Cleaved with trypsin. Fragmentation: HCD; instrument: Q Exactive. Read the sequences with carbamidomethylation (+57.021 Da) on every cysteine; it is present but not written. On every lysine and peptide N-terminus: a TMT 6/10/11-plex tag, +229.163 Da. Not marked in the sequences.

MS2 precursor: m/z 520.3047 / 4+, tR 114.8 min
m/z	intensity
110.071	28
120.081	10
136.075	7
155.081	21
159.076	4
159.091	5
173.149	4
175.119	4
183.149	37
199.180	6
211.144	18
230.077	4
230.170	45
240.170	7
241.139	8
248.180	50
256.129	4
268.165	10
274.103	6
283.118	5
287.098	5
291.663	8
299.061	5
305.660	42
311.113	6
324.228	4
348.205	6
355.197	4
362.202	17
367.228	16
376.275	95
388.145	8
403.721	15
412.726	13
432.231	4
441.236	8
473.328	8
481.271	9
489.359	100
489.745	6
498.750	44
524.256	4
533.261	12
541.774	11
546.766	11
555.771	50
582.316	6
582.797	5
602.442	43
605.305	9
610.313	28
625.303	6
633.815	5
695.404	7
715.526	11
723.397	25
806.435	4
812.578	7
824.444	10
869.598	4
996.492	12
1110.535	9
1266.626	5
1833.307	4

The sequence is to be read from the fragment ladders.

The uncharged mass of the precursor at m/z 520.3047 (4+) is 2077.190 Da.

Beginning at water plus a proton (19.018), read the y ions from the C-terminus:
y1 376.275: +357.257 = K(+229.16)
y2 489.359: +113.084 = L/I
y3 602.442: +113.083 = L/I
y4 715.526: +113.084 = L/I
y5 812.578: +97.052 = P
y6 869.598: +57.020 = G
Spacing between the final y ion and MH+: 1208.60 = a gap that this step does not resolve

b fragments, read from the N-terminus, starting with one proton (1.007):
b1 367.228: +366.221 = H with the terminal +229.16
b2 481.271: +114.043 = N
b3 610.313: +129.042 = E
b4 723.397: +113.084 = L/I
b5 824.444: +101.047 = T
b7 996.492: +172.048 = a gap that could be D + G
b8 1110.535: +114.043 = N
b? 1266.626: +156.091 = a gap that could be R, or G + V

From b 1110.535, y 869.598 and the neutral mass: 99.07 = V

Putting the steps together: HNELT<172.048>NVGPLLLK. This is not a full sequence. L = Leu or Ile.

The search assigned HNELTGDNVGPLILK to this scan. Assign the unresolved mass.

172.048: GD, 172.048 by calculation
Total: 2077.194 Da calculated, 2077.190 Da from the precursor.

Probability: 0.99
Marked peaks:
110.071 imm H
155.081 int GP
159.076 int TG
183.149 int PL-28
211.144 int PL
230.077 int DN
230.170 cleaved tag
241.139 b2(2+)
268.165 int GPL
274.103 int TGD
287.098 int GDN
305.660 b3(2+)
324.228 int PLI
362.202 b4(2+)
367.228 b1
376.275 y1
388.145 int TGDN
403.721 b5-18(2+)
412.726 b5(2+)
432.231 b6-18(2+)
441.236 b6(2+)
481.271 b2
489.359 y2
489.745 b7-18(2+)
498.750 b7(2+)
546.766 b8-18(2+)
555.771 b8(2+)
582.316 a3
602.442 y3
605.305 b9(2+)
610.313 b3
625.303 b10-17(2+)
633.815 b10(2+)
695.404 a4
715.526 y4
723.397 b4
806.435 b5-18
812.578 y5
824.444 b5
869.598 y6
996.492 b7
1110.535 b8
1266.626 b10